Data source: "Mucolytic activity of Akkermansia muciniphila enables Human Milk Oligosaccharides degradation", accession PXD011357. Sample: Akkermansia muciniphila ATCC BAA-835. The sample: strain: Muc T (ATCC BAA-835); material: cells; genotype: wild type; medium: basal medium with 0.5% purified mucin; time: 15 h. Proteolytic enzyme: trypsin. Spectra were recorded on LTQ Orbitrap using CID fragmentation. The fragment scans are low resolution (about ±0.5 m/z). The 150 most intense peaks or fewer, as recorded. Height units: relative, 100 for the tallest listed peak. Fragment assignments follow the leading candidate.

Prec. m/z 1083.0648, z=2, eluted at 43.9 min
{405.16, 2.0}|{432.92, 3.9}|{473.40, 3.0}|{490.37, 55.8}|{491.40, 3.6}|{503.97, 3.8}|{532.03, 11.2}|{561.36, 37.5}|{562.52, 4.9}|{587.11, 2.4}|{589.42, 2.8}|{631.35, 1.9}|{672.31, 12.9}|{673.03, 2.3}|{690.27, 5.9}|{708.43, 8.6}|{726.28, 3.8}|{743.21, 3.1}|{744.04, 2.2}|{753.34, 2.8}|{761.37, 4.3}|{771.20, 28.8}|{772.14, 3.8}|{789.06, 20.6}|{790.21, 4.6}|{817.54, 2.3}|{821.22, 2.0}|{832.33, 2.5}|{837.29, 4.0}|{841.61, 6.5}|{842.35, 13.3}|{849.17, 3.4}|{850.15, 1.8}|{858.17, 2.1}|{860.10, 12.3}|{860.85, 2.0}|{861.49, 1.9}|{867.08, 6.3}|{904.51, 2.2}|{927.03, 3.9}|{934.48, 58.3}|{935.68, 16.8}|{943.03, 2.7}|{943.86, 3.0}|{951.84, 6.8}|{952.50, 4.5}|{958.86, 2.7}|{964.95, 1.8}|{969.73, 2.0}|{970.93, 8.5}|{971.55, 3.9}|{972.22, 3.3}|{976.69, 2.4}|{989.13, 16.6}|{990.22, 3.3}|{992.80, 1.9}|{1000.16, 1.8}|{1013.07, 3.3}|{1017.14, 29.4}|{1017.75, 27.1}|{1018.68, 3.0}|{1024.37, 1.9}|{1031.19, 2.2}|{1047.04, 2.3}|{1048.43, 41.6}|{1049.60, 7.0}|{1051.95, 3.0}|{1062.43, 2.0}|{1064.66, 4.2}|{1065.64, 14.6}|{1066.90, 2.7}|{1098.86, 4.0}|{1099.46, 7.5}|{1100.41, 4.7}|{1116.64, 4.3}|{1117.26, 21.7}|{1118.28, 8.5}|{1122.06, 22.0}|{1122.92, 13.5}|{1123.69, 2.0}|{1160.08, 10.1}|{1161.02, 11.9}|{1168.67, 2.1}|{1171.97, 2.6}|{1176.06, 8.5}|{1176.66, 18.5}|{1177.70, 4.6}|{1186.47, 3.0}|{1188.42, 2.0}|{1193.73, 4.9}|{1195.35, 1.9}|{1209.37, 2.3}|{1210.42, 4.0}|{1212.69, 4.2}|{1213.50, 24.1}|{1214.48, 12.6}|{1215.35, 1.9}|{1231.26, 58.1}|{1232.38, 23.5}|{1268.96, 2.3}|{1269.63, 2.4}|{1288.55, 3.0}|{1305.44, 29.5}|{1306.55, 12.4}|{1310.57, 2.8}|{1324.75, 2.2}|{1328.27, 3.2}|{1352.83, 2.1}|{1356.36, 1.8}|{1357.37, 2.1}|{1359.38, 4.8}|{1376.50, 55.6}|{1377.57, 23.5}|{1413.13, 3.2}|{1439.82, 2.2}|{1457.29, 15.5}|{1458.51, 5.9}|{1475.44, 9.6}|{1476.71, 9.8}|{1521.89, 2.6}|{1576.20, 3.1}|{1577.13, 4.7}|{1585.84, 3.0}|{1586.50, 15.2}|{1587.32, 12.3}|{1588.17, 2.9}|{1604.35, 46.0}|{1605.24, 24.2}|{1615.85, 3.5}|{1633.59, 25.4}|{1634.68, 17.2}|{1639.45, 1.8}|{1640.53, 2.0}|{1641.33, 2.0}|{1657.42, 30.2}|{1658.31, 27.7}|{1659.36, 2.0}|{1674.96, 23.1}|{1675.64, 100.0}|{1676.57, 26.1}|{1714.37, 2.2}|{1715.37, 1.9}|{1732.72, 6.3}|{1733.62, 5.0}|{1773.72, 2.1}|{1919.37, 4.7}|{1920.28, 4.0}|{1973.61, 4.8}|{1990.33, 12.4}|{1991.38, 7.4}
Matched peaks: 490.37 y4, 561.36 y5 +A, 708.43 y6 +F, 837.29 y7 +E, 934.48 y8 +P, 1048.43 y9 +N, 1176.66 y10 +Q, 1305.44 y11 +E, 1376.50 y12 +A, 1475.44 y13 +V, 1633.59 y15 +GT, 1732.72 y16 +V, 532.03 b5, 860.10 b9, 989.13 b10 +E, 1117.26 b11 +Q, 1231.26 b12 +N, 1604.35 b15 +PEF, 1675.64 b16 +A, 1359.38 y12-17, 672.31 b7-18, 771.20 b8-18, 842.35 b9-18, 1099.46 b11-18, 1213.50 b12-18, 1310.57 b13-18, 1586.50 b15-18, 405.16 a4, 761.37 a8, 832.33 a9, 789.06 b8 or y14^2, 491.40 y4+i, 562.52 y5+i, 772.14 b8-18+i, 935.68 y8+i, 990.22 b10+i, 1049.60 y9+i, 1118.28 b11+i, 1177.70 y10+i, 1232.38 b12+i, 1306.55 y11+i, 1377.57 y12+i, 1587.32 b15-18+i, 1605.24 b15+i, 1634.68 y15+i, 1676.57 b16+i, 1733.62 y16+i
Peptide call: VYGIVGTVAEQNPEFAPFAR
Conf.: 90%
Modifications: none
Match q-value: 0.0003
From protein: DNA topoisomerase (Amuc_0898, B2UQJ6)
Residues: 347-366
Protein's organism: Akkermansia muciniphila
Stretches of unproven order: V1-I4, G6-T7, P17-R20